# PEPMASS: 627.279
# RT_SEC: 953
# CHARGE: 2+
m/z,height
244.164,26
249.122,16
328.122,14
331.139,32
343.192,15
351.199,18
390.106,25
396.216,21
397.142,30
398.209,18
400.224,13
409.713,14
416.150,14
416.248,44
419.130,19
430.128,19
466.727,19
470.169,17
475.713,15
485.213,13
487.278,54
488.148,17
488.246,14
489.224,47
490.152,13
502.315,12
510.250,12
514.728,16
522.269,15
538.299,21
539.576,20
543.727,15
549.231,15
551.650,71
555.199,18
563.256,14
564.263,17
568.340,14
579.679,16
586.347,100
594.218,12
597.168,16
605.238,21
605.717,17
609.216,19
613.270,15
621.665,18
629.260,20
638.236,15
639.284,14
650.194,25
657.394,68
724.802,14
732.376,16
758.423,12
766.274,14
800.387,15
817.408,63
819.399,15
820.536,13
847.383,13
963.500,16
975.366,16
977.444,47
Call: EFC[Carbamidomethyl]C[Carbamidomethyl]AVATAPK
Confidence: near certain, 99%
Theoretical neutral mass: 1252.5580 Da
Share of listed intensity explained: 42%
Precursor neutral mass: 1252.543 Da
Stretches of unproven order: E1-F2, T8-A9, P10-K11
Identified fragments: y2 = 244.164 | a2 = 249.122 | int. C[Carbamidomethyl]AV = 331.139 | int. AVAT = 343.192 | y4 = 416.248 | b3-H2O = 419.130 | y5 = 487.278 | y9 2+ = 489.224 | y6-H2O = 568.340 | y6 = 586.347 | b4 = 597.168 | b5-H2O = 650.194 | y7 = 657.394 | y8-NH3 = 800.387 | y8 = 817.408 | y9 = 977.444

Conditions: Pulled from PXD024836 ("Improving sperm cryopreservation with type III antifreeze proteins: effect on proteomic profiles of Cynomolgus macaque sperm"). Recorded for this sample: organism: Macaca fascicularis; material: sperm. Digestion was done with trypsin. Which instrument? timsTOF Pro.